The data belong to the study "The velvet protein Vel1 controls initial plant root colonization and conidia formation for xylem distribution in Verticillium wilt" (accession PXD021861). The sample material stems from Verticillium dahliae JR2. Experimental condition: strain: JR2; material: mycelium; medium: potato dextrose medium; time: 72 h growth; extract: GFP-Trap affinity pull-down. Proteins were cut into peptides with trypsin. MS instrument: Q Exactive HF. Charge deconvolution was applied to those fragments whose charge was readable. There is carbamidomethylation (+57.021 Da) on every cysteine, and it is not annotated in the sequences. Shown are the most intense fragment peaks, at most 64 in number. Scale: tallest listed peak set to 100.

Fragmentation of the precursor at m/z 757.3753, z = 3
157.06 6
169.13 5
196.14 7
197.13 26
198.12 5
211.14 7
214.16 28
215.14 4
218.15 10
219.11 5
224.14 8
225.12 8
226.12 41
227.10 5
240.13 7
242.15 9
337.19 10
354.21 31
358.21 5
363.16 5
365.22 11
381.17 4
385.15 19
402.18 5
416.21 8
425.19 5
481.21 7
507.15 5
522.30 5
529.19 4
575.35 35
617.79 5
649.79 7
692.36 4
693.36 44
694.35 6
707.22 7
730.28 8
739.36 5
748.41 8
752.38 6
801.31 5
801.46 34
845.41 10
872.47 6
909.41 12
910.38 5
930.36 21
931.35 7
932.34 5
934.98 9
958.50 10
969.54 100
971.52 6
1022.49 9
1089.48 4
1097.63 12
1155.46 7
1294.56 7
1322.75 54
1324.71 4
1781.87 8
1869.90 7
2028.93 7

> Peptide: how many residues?
21 residues.

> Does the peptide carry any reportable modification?
No, nothing to report.

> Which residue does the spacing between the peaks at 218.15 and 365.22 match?
A residue mass of 147.07, that of phenylalanine (F), matches the observed gap of 147.07.

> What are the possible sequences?
QLCSGSDAEPQKPAPEPLFAK (99%)

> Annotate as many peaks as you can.
y2 = 218.15 | y3 = 365.22 | y5 = 575.35 | y7 = 801.46 | y9 = 969.54 | y10 = 1097.63 | y12 = 1322.75 | y18^2 = 934.98 | b2 = 242.15 | b3 = 402.18 | b2-H2O = 224.14 | b2-NH3 = 225.12 | b3-NH3 = 385.15 | b7-H2O = 730.28 | b8-H2O = 801.31 | b9-H2O = 930.36 | b9-NH3 = 931.35 | b11-H2O = 1155.46 | a2 = 214.16 | internal-PQ-CO = 198.12 | internal-PL = 211.14 | internal-FA = 219.11 | internal-PQ = 226.12 | internal-EP = 227.10 | internal-PQK = 354.21 | internal-PLF = 358.21

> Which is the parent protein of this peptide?
Multifunctional tryptophan biosynthesis protein (VDGE_05739, A0A444S7R9), residues 519 to 539 (not unique: other genes encoding it, 1).

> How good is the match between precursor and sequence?
m/z calculated: 757.3756. Resulting error: -0.4 ppm.